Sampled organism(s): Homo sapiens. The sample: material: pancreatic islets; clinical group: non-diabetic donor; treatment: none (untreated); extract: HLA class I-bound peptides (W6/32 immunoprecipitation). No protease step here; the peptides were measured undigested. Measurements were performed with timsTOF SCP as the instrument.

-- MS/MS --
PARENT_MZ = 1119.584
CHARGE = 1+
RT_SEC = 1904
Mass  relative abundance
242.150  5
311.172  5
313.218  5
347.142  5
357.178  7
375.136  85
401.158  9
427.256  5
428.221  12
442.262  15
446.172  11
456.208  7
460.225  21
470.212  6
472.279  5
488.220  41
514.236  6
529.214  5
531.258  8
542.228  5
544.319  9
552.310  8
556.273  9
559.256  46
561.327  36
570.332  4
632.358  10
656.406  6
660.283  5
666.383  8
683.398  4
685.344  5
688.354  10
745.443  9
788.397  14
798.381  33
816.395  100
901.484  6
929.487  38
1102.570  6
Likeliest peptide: MDQLAKELTA
Confidence in the match: 99%
Modifications: none
Molecular formula: C47H82N12O17S
Monoisotopic mass: 1118.5642 Da
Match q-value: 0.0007
Protein: Chromogranin-A (CHGA, P10645)
Protein positions: 345-354
Order taken from the database: M1-Q3, K6-E7, T9-A10
Marked peaks: int QL (242.150), a3 (347.142), int DQL (357.178), b3 (375.136), int DQLA (428.221), int LAKE (442.262), a4 (460.225), int KELT (472.279), b4 (488.220), a5 (531.258), b5-NH3 (542.228), b5 (559.256), y5 (561.327), y6 (632.358), y7 (745.443), a7 (788.397), b7-H2O (798.381), b7 (816.395), a8 (901.484), b8 (929.487)